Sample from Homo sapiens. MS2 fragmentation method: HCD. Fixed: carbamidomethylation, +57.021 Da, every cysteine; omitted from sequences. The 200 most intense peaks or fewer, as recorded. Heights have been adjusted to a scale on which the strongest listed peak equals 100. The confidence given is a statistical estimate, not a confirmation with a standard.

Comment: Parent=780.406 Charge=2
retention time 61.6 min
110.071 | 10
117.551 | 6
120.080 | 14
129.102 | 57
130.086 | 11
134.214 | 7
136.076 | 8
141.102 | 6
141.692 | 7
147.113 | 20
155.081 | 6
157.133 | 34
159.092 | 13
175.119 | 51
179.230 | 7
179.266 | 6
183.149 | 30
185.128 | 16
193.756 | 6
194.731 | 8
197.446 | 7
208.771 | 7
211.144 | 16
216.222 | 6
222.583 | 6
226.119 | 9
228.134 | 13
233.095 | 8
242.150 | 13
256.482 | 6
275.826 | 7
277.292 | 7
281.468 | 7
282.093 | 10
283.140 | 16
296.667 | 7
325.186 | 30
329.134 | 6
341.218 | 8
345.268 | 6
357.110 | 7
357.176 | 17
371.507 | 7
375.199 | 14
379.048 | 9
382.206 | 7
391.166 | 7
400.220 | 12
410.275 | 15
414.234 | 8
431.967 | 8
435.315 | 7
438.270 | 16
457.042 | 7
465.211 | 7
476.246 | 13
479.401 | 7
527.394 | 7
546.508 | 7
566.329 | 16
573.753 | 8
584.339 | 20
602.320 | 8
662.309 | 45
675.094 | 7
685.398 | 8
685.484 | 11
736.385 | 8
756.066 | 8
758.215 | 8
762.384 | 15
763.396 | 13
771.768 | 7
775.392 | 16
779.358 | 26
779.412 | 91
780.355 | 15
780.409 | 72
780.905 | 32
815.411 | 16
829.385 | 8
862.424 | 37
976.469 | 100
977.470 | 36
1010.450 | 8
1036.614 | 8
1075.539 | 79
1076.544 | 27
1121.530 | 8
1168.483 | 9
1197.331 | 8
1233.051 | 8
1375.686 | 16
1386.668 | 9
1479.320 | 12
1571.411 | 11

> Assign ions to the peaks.
157.133  a2
175.119  y1
185.128  b2
242.150  b3
357.176  b4
375.199  y3
400.220  int. GDKV
414.234  int. LGDK
476.246  y4
566.329  b6-H2O
584.339  b6
602.320  y11++
662.309  y6
775.392  y7
780.409  precursor++
780.905  precursor++ 13C
862.424  y8
976.469  y9
977.470  y9 13C
1075.539  y10
1076.544  y10 13C
1375.686  y13

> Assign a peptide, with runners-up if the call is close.
ALGDKVNSLGETAER (confidence 0.99)

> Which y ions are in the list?
y1, y3, y4, y6, y7, y8, y9, y10, y11 and y13.

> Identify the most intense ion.
It is y9 at m/z 976.469: the last 9 residues (NSLGETAER), charge 1+.

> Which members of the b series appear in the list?
b2, b3, b4 and b6.

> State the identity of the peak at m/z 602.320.
The peak at m/z 602.320 belongs to y11++, i.e. the last 11 residues (KVNSLGETAER), charge 2+.